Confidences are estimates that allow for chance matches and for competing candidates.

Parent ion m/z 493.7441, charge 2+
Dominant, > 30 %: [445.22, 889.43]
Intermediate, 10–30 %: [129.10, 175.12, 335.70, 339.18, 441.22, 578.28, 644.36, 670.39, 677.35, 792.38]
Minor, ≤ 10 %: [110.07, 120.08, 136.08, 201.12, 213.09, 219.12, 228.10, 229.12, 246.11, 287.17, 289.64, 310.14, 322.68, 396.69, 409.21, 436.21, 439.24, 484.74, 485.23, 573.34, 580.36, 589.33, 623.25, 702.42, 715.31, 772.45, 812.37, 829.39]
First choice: PPDVHHER
Estimated confidence: 99%
Also possible: none found
Mods: none; Calculated monoisotopic mass: 985.4730 Da; Precursor error: +0.7 ppm; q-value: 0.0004; Source protein: Zinc transporter 7 (SLC30A7, Q8NEW0); Neutral mass: 985.474 Da
Explained peaks: 175.12 is y1, 441.22 is y3, 578.28 is y4, 289.64 is y4++, 677.35 is y5, 339.18 is y5++, 792.38 is y6, 396.69 is y6++, 889.43 is y7, 445.22 is y7++, 310.14 is b3, 409.21 is b4, 812.37 is b7, 436.21 is y7-H2O++, 484.74 is prec-H2O++, 485.23 is prec-NH3++, 213.09 is internal PD, 715.31 is internal PDVHHE, 110.07 is H immonium

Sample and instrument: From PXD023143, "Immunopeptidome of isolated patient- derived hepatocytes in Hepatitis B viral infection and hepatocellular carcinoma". Sample: Homo sapiens. Recorded for this sample: extract: HLA-I bound peptides (immunoprecipitation). Note that the peptides were measured with no protease digestion. Measured on Orbitrap Fusion Lumos (HCD).